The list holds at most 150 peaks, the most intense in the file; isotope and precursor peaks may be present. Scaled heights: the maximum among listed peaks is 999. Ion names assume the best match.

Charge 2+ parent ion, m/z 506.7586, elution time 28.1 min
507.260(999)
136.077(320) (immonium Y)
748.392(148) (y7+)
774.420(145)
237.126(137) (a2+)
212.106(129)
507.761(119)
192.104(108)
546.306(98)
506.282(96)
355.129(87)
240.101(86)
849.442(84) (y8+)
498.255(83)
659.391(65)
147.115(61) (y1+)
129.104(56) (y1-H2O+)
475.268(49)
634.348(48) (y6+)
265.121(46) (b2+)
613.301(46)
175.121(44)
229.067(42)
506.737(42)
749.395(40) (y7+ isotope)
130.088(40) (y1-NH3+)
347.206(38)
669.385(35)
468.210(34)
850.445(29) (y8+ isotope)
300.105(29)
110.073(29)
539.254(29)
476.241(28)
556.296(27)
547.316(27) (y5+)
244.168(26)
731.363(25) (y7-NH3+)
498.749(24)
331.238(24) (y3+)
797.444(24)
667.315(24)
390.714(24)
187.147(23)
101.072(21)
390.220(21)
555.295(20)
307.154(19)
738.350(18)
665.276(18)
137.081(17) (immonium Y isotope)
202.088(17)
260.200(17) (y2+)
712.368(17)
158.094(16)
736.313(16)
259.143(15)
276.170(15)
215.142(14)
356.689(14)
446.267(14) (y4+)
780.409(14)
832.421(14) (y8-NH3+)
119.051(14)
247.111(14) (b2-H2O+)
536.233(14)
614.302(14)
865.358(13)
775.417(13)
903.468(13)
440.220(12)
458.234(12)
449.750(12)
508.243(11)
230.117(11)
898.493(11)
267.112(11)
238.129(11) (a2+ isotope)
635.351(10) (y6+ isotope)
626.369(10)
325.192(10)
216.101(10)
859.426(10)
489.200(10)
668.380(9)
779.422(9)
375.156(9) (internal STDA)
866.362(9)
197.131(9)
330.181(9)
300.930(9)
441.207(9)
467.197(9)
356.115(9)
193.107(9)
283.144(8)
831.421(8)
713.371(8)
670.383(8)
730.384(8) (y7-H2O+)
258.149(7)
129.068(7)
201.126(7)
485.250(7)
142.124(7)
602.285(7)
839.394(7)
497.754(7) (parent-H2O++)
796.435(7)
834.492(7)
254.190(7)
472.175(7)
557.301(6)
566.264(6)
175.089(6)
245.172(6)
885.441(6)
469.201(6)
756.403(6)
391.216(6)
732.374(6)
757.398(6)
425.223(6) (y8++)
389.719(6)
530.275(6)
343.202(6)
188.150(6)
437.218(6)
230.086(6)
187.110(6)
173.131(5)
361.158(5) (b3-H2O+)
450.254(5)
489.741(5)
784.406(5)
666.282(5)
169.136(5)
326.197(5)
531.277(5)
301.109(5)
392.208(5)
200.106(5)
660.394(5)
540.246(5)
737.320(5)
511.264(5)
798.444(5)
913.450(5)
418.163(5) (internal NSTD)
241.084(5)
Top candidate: YTNSTDALK (prob. 99%)
Mods: none; Monoisotopic mass: 1011.4873 Da; Precursor mass error: +15.2 ppm; Share of listed intensity explained: 26%; Bonds covered: 8 of 8; From protein: Extracellular solute-binding protein (C122C_0553, A0A9Q3XTF9); Location: 74-82; Organism: Leuconostoc gasicomitatum; Residues whose order the peaks leave open: none

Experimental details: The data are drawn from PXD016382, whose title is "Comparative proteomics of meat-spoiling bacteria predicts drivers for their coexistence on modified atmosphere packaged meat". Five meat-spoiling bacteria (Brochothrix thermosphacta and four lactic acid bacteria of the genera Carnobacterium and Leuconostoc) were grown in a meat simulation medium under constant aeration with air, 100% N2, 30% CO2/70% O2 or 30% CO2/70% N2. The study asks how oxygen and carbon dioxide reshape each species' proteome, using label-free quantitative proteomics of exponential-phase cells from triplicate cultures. Sample conditions: material: bacterial cells; medium: meat simulation medium; time: exponential growth phase. Digestion enzyme: trypsin. MS instrument: Q Exactive HF-X | fragmentation: HCD.